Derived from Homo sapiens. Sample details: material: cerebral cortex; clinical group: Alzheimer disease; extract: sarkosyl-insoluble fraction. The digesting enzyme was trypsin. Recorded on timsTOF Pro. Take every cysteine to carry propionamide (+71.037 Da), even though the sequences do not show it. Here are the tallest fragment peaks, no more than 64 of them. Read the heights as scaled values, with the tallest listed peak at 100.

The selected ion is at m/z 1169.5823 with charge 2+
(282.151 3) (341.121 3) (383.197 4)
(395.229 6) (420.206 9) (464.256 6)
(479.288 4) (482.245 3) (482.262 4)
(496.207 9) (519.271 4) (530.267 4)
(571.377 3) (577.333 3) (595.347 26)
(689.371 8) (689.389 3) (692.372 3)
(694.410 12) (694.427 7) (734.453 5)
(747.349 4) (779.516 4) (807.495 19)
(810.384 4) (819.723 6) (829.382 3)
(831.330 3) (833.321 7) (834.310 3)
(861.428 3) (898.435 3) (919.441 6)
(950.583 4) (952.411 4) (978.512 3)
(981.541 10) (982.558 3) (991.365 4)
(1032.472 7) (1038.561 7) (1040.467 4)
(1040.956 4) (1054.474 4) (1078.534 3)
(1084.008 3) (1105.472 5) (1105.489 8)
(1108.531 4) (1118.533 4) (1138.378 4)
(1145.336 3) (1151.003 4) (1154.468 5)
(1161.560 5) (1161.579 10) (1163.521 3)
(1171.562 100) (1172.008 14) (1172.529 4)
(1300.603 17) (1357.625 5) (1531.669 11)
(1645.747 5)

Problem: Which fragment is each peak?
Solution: [(420.21, "y3"), (519.27, "y4"), (689.37, "y6"), (861.43, "y8"), (1032.47, "y10"), (1300.60, "y13"), (1357.63, "y14"), (1531.67, "y15"), (978.51, "y19^2+"), (383.20, "b4"), (482.26, "b5"), (595.35, "b6"), (694.41, "b7"), (807.50, "b8"), (981.54, "b9"), (1038.56, "b10"), (464.26, "b5-H2O"), (577.33, "b6-H2O"), (395.23, "int(PPTV)")]

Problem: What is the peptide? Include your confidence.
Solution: SPPTVLVICGPGNNGGDGLVCAR
P(correct): 0.99
Next best: nothing close

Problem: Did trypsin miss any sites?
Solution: None.

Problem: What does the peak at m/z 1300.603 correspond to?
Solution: You are looking at y13 at m/z 1300.603, which corresponds to the last 13 residues (PGNNGGDGLVCAR), charge 1+.

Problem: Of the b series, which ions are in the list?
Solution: b4, b5, b6, b7, b8, b9 and b10.